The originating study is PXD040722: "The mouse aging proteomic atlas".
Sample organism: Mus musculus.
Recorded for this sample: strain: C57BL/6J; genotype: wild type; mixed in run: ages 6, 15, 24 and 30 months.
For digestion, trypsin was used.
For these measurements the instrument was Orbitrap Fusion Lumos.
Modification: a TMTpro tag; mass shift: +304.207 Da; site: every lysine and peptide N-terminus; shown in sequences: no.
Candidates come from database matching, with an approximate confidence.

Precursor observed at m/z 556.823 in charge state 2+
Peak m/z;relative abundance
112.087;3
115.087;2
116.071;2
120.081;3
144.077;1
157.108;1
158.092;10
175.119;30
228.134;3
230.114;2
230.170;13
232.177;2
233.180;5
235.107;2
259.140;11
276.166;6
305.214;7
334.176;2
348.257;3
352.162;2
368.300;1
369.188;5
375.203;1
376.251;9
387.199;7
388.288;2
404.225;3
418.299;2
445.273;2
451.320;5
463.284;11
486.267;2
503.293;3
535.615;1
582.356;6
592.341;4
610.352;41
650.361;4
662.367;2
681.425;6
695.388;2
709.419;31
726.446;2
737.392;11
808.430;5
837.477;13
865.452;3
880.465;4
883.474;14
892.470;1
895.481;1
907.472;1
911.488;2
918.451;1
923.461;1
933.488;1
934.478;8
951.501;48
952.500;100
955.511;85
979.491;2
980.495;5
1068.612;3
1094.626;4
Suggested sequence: ASFVQTR 99%
Monoisotopic mass: 1111.6310 Da
From protein: Phosphatidylinositol-3-phosphatase SAC1 (Sacm1l, Q9EP69)
Position in protein: 251-257
Identified fragments: 112.087 (imm R-NH3), 120.081 (imm F), 157.108 (y1-H2O), 158.092 (y1-NH3), 175.119 (y1), 259.140 (y2-NH3), 276.166 (y2), 305.214 (intact tag), 334.176 (int SFV), 348.257 (a1), 375.203 (int FVQ), 376.251 (b1), 387.199 (y3-NH3), 404.225 (y3), 445.273 (b2-H2O), 463.284 (b2), 486.267 (y4-NH3), 503.293 (y4), 582.356 (a3), 592.341 (b3-H2O), 610.352 (b3), 650.361 (y5), 681.425 (a4), 709.419 (b4), 737.392 (y6), 837.477 (b5)